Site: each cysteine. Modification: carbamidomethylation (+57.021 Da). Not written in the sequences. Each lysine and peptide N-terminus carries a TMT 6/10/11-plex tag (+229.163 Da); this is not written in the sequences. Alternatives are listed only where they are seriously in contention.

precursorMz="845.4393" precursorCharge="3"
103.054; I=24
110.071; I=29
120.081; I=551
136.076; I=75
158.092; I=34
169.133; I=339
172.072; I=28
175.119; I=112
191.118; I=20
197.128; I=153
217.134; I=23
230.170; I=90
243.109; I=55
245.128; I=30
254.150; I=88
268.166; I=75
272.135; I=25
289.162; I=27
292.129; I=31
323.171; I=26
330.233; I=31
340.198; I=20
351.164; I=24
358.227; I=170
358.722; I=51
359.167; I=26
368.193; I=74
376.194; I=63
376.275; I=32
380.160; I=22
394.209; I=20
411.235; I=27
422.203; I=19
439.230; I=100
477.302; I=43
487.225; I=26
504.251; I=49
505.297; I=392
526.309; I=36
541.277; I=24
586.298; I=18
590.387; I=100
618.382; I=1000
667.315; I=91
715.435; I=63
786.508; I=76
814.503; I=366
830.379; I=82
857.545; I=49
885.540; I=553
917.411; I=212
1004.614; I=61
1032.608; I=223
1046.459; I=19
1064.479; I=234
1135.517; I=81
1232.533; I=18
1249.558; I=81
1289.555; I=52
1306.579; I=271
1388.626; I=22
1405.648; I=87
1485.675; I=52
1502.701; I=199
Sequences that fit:
  QFLPVAFPVGNAFSYYQSNR - 0.99
Modifications: only the fixed ones | Formula: C117[13C]4H173N28[15N]O31 | Monoisotopic mass: 2533.2957 Da | Matched intensity: 95% | Bonds covered: 19 of 19 | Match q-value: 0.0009 | From protein: Endoplasmic reticulum transmembrane helix translocase (ATP13A1, Q9HD20) | Observed mass: 2533.296 Da
Annotated peaks: b3 = 618.382; b6 = 885.540; imm F = 120.081; b2 = 505.297; b5 = 814.503; int. PV-CO = 169.133; y11 = 1306.579; y8 = 1064.479; b7 = 1032.608; y7 = 917.411; y13 = 1502.701; b1 = 358.227; int. PV = 197.128; y1 = 175.119; a3 = 590.387; int. PVGNA = 439.230; y5 = 667.315; whole tag = 230.170; int. PVG = 254.150; y12 = 1405.648; y6 = 830.379; y9 = 1135.517; y10 = 1249.558; a5 = 786.508; imm Y = 136.076; int. PVA = 268.166; int. PVGN = 368.193; y3 = 376.194; b4 = 715.435; a7 = 1004.614; int. GNA = 243.109; y13-NH3 = 1485.675; y11-NH3 = 1289.555; y4 = 504.251; a6 = 857.545; a2 = 477.302; y1-NH3 = 158.092; a1 = 330.233; int. YQ = 292.129; int. FP = 245.128; int. GN = 172.072; y2 = 289.162; y4-NH3 = 487.225; y3-NH3 = 359.167; y2-NH3 = 272.135; int. FP-CO = 217.134; y12-NH3 = 1388.626; y8-H2O = 1046.459; int. PVGNAF = 586.298; y10-NH3 = 1232.533

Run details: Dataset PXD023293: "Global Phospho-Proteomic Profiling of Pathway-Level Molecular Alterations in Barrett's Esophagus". Sample: Homo sapiens. The sample: material: esophageal biopsy; multiplexed: Barrett's esophagus, paired adjacent normal and non-Barrett's control biopsies. Proteins were proteolysed with trypsin. Measured on Q Exactive HF-X. Processing: isotope clusters collapsed and converted to charge 1; other peaks left as measured.